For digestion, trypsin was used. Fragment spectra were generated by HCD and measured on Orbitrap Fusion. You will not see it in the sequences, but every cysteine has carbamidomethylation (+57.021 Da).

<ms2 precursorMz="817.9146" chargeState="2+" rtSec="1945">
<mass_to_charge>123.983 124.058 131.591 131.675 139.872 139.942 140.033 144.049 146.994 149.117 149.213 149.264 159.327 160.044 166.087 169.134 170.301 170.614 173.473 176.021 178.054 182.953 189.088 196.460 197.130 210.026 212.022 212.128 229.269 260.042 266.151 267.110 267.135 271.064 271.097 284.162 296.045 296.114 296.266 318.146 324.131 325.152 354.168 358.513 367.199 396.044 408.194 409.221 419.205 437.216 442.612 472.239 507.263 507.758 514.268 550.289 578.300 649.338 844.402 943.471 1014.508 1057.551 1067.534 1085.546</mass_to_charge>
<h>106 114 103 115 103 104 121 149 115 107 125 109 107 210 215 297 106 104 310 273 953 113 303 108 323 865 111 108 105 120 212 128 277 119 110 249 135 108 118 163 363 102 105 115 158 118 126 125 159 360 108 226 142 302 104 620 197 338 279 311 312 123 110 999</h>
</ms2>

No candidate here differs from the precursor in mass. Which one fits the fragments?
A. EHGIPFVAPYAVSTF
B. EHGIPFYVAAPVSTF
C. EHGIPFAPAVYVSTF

Candidate B, EHGIPFYVAAPVSTF. In terms of matched b and y ions, the counts are 6 for A, 13 for B and 6 for C.

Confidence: very strong, 99%
Identified fragments: y(1) at 166.087, y(2) at 267.135, y(3) at 354.168, y(5) at 550.289, b(2) at 267.110, b(3) at 324.131, b(4) at 437.216, b(7) at 844.402, b(8) at 943.471, b(8)++ at 472.239, b(9) at 1014.508, b(9)++ at 507.758, b(10) at 1085.546, b(4)-H2O at 419.205, b(10)-H2O at 1067.534, a(4) at 409.221, a(10) at 1057.551, internal PVS-H2O at 266.151, internal PVS at 284.162, internal PFY at 408.194, internal PFYV at 507.263, internal PFYVA at 578.300, internal PFYVAA at 649.338